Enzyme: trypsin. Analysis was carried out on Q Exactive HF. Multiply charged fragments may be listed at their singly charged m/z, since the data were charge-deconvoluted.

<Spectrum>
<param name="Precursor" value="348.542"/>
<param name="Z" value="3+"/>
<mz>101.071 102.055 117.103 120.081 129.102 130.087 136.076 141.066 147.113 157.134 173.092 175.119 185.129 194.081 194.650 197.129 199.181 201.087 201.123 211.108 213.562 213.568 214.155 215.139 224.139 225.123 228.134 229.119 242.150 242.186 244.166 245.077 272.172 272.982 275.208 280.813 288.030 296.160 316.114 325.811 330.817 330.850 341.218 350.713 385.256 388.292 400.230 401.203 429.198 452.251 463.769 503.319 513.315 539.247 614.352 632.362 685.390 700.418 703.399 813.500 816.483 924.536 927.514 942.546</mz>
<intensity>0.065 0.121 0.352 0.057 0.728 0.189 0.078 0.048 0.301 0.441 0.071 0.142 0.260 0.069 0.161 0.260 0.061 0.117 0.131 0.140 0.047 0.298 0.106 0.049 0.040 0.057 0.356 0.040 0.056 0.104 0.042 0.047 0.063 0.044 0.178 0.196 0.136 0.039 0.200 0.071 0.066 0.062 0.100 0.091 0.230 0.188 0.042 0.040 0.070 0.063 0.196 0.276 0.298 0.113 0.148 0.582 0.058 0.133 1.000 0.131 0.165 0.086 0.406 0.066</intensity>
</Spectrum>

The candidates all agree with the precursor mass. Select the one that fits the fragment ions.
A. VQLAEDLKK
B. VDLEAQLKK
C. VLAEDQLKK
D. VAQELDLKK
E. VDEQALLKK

A, VQLAEDLKK. How many b and y ions match? 10 for A, 4 for B, 4 for C, 5 for D and 4 for E.

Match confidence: high, 99%
Assigned peaks:
101.071 → immonium Q
102.055 → immonium E
129.102 → y1-H2O
130.087 → y1-NH3
147.113 → y1
157.134 → internal LA-CO
173.092 → internal AE-CO
185.129 → internal LA
194.650 → y3^2+
201.087 → internal AE
201.123 → internal DL-CO
211.108 → b2-NH3
214.155 → internal QL-CO
228.134 → b2
229.119 → internal DL
242.150 → internal QL
242.186 → internal LK
245.077 → internal ED
275.208 → y2
316.114 → internal AED
341.218 → b3
388.292 → y3
400.230 → y7-NH3^2+
429.198 → internal LAED
463.769 → y8-H2O^2+
503.319 → y4
614.352 → y5-H2O
632.362 → y5
685.390 → y6-H2O
703.399 → y6
816.483 → y7
927.514 → y8-NH3